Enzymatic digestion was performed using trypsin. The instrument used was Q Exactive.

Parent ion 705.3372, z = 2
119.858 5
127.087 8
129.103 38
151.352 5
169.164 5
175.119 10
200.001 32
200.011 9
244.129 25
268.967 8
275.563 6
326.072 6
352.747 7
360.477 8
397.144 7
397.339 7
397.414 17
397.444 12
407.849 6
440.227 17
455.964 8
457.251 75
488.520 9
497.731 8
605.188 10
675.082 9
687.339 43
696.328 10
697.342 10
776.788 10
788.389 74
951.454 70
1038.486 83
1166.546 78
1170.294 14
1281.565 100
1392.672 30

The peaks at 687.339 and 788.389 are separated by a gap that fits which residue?
Gap 101.050: threonine (T), residue mass 101.048.

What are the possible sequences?
KDGASYTTEPNAR, 0.99

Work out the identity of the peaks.
1281.57 is y12; 1038.49 is y9; 1166.55 is y11; 457.25 is y4; 788.39 is y7; 951.45 is y8; 687.34 is y6; 244.13 is b2; 440.23 is y4-NH3; 175.12 is y1; 696.33 is precursor-H2O++

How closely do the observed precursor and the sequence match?
A theoretical m/z of 705.3364 puts the error at +1.1 ppm.

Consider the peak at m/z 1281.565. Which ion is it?
Assignment for m/z 1281.565: y12, i.e. the last 12 residues (DGASYTTEPNAR), charge 1+.